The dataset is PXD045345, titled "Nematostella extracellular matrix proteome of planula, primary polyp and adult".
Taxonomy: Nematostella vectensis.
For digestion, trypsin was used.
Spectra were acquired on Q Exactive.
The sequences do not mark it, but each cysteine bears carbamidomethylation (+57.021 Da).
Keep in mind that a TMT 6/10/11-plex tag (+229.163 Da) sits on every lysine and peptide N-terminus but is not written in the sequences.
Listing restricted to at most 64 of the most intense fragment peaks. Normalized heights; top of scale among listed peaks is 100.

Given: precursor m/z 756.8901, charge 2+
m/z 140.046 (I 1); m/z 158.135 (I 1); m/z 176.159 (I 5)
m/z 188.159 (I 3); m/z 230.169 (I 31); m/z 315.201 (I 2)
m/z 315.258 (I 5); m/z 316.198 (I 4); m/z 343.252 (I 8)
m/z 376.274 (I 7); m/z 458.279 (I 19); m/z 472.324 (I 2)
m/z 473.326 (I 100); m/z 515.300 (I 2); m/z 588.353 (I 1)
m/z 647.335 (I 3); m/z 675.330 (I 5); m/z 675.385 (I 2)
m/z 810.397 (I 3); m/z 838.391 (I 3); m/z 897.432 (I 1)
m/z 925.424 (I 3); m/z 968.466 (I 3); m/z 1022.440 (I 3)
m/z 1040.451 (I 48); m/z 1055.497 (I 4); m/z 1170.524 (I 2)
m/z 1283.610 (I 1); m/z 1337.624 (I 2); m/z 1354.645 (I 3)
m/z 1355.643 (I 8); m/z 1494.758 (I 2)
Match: LDGCYSDPK 99%
Mods: only the fixed ones; Elemental formula: C60[13C]8H107N13[15N]2O21S; Calculated mass: 1511.7696 Da; Explained intensity: 87%; Bonds covered: 8 of 8; Neutral mass: 1511.766 Da; Residues whose order the peaks leave open: none
Assignments:
376.274 y1
473.326 y2
588.353 y3
675.385 y4
1055.497 y7
1170.524 y8
343.252 b1
458.279 b2
515.300 b3
675.330 b4
838.391 b5
925.424 b6
1040.451 b7
1022.440 b7-H2O
315.258 a1
647.335 a4
810.397 a5
897.432 a6
230.169 intact tag